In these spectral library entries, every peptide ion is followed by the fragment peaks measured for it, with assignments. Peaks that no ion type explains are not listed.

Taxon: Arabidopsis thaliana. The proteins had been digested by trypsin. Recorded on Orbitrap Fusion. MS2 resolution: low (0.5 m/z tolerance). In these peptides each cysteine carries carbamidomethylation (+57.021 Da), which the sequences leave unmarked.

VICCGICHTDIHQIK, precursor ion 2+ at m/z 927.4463
185.23 : 21 (a2); 371.23 : 28 (y3-NH3); 388.37 : 28 (y3); 525.34 : 21 (y4); 638.47 : 25 (y5); 741.53 : 46 (y12++); 821.59 : 78 (y13++); 854.56 : 59 (y7); 918.69 : 100 (precursor-H2O++); 1151.67 : 43 (y9);
1152.72 : 39 (y9 isotope)
Confidence: near certain, 99%

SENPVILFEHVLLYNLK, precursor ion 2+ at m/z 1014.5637
136.16 : 25 (immonium Y); 217.16 : 17 (b2); 331.18 : 21 (b3); 374.37 : 23 (y3); 428.37 : 18 (b4); 499.37 : 19 (a5); 510.32 : 19 (b5-NH3); 527.30 : 27 (b5); 537.38 : 24 (y4); 640.38 : 29 (b6);
650.50 : 23 (y5); 849.80 : 100 (y14++); 999.81 : 21 (y8); 1128.73 : 30 (y9); 1129.67 : 17 (y9 isotope); 1275.87 : 52 (y10); 1276.86 : 38 (y10 isotope); 1378.81 : 18 (b12); 1388.92 : 60 (y11); 1390.00 : 47 (y11 isotope);
1501.94 : 27 (y12)
Confidence: near certain, 99%